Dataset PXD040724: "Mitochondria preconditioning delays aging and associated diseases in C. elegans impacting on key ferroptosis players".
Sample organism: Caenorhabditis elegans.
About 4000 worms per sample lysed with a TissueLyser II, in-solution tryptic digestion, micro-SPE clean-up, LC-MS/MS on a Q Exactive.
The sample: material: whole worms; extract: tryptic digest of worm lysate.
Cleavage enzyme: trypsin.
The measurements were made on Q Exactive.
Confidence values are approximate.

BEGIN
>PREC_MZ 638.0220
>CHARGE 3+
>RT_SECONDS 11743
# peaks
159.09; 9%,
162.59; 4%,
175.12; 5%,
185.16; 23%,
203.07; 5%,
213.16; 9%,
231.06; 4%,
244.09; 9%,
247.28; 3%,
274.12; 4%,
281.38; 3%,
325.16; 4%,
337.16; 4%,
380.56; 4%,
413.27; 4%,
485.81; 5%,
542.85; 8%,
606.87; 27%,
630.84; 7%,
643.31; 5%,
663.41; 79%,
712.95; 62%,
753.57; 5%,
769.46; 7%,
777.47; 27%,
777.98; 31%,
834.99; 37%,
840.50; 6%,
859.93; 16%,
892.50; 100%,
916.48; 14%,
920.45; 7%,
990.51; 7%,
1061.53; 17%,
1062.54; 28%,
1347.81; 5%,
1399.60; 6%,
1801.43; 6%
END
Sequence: GADDEVLELIAQTLLRR - 99%
Mods: none
Chemical formula: C82H142N24O28
Monoisotopic mass: 1911.0425 Da
Mass error: +0.9 ppm
Share of listed intensity explained: 72%
Bond coverage: 8 of 16
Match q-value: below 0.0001
Protein match: Tetratricopeptide repeat-containing protein trd-1 (trd-1, P41842)
Location: 586-602
Taxon: Caenorhabditis elegans
Neutral mass: 1911.044 Da
Order not shown by the fragments: G1-A2, E8-L9, I10-R16
Ions assigned: y1 at 175.12 | VL-CO internal at 185.16 | DD-CO internal at 203.07 | VL internal at 213.16 | DD internal at 231.06 | b3 at 244.09 | y8(2+) at 485.81 | y10(2+) at 606.87 | y11(2+) at 663.41 | y12(2+) at 712.95 | y6-NH3 at 769.46 | y13(2+) at 777.47 | y13(2+) 13C at 777.98 | y14(2+) at 834.99 | y7-NH3 at 840.50 | y15(2+) at 892.50